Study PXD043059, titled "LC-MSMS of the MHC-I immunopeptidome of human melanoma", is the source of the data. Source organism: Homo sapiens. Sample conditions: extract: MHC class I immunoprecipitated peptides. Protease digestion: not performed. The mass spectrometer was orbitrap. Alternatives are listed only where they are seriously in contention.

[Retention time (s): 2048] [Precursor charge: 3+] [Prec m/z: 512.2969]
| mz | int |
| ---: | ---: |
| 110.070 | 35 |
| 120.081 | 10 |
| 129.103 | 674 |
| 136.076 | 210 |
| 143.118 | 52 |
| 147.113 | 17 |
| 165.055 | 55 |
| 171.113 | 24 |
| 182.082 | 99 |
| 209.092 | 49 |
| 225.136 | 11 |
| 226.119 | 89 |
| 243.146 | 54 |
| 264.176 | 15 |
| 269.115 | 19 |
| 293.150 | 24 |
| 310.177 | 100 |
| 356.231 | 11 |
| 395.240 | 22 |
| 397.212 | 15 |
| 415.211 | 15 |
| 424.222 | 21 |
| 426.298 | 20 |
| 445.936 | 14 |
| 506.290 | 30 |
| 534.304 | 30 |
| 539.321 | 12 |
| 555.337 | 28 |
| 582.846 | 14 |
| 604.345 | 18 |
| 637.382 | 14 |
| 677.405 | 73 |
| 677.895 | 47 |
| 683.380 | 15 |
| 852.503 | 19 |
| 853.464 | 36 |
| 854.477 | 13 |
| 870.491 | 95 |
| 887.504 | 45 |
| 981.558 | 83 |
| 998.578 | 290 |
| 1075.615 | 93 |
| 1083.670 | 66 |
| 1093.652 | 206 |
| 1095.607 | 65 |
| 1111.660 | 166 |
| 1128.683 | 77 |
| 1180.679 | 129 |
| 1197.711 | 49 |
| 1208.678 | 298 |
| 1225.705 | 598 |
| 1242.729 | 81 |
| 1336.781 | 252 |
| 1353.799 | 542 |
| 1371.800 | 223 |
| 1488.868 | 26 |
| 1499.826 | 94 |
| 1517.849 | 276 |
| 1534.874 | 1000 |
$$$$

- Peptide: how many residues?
  It contains 12 residues.

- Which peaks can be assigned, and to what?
  136.076 = immonium Y, 182.082 = y1, 243.146 = int(NK), 293.150 = y2-NH3, 310.177 = y2, 356.231 = int(KLN), 424.222 = y3, 426.298 = b3, 506.290 = precursor-H2O³⁺, 555.337 = b4, 604.345 = b10-H2O²⁺, 637.382 = b5-NH3, 677.405 = b11²⁺, 853.464 = b7-NH3, 981.558 = b8-NH3, 998.578 = b8, 1083.670 = a9, 1093.652 = b9-H2O, 1111.660 = b9, 1197.711 = a10, 1208.678 = b10-NH3, 1225.705 = b10, 1336.781 = b11-NH3, 1353.799 = b11, 1534.874 = precursor

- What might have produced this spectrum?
  RLREVSEKLNKY
Posterior probability: 0.99

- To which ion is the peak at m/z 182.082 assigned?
  At m/z 182.082 the ion is y1, which denotes the last residue (Y), charge 1+.